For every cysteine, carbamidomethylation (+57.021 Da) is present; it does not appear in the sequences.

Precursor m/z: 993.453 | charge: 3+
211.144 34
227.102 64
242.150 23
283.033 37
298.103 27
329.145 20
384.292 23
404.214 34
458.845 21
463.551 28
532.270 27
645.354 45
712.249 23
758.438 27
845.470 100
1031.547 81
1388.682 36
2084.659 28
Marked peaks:
404.214 → y(3)
532.270 → y(4)
645.354 → y(5)
758.438 → y(6)
845.470 → y(7)
1031.547 → y(8)
1388.682 → y(11)
227.102 → PE internal
242.150 → LQ internal
Top hit: SSAGGWTGQESLAQDDPEMWSLLQQEK
Confidence in the match: 90%
Runners-up: none close
PTMs: none
Elemental formula: C127H192N34O47S
Intensity explained: 64%
Bonds covered: 7 of 26
Protein: Serine hydroxymethyltransferase (SHMT2, A0A671VP96)
Measured neutral mass: 2977.337 Da

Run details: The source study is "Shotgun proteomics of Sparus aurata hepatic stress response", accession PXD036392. Sample organism: Sparus aurata. Recorded for this sample: material: liver; trial: hypoxia; time: 48 h. The peptides result from digestion with trypsin. Acquired on Q Exactive.